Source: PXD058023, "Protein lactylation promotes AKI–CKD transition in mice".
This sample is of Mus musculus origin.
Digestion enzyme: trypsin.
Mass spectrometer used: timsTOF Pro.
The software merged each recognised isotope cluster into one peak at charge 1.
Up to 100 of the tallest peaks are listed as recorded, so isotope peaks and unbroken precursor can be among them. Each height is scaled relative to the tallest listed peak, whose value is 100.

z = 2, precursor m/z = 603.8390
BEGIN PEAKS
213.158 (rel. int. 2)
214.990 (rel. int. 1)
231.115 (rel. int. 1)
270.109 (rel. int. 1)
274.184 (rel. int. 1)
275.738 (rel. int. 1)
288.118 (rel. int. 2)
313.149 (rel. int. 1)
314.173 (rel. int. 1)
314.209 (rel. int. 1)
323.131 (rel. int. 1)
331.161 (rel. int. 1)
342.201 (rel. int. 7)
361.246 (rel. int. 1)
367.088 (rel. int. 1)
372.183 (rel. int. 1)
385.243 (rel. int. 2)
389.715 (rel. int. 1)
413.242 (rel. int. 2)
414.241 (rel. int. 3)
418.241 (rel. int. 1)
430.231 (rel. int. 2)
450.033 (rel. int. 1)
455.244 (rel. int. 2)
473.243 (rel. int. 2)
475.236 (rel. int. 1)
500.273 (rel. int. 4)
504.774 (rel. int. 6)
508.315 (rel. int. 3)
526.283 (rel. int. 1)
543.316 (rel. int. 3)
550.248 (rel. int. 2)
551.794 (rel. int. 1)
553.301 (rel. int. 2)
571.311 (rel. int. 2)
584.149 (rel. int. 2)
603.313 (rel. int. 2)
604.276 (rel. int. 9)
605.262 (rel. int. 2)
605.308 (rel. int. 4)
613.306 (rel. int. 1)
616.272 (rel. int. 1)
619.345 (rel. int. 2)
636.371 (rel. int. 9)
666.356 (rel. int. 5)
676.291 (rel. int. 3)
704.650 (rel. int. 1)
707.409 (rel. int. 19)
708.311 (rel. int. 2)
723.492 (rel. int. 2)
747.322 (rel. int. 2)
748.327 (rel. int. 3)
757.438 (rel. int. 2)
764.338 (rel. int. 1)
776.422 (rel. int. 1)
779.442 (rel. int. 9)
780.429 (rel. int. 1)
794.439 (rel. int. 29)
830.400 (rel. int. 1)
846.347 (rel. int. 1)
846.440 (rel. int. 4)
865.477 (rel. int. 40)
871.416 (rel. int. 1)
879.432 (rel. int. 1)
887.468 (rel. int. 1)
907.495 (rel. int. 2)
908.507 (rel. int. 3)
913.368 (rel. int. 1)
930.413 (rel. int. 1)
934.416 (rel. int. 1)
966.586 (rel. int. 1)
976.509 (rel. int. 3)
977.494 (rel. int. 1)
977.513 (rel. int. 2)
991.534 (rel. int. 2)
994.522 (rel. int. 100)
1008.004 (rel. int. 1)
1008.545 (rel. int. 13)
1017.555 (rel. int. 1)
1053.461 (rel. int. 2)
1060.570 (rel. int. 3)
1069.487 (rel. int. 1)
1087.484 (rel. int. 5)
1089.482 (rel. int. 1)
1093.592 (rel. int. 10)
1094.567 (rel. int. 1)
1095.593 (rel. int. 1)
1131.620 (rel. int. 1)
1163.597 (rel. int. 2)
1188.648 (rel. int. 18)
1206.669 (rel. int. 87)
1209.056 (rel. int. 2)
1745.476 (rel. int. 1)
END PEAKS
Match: LVEASAQFK[hydroxyisobutyryl]K
Conf.: 90%
Other contenders: nothing close
Mods: hydroxyisobutyrylation on K9; Explained intensity: 70%; Bonds covered: 9 of 9; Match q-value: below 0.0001; Protein: Solute carrier family 12 member 1 (Slc12a1, P55014); Residues: 891-900; Residues the ladder does not order: none
Annotation: 994.52 [y8]; 1206.67 [precursor]; 865.48 [y7]; 794.44 [y6]; 707.41 [y5]; 1093.59 [y9]; 636.37 [y4]; 342.20 [b3]; 846.44 [b8]; 500.27 [b5]; 976.51 [y8-H2O]; 1060.57 [b9]; 543.32 [a6]; 508.32 [y3]; 553.30 [b6-H2O]; 571.31 [b6]; 977.51 [y8-H2O 13C]; 413.24 [b4]; 288.12 [internal EAS]; 619.35 [y4-NH3]; 385.24 [a4]; 213.16 [b2]; 776.42 [y6-H2O]; 977.49 [y8-NH3]; 361.25 [y2]; 270.11 [internal EAS-H2O]; 314.21 [a3]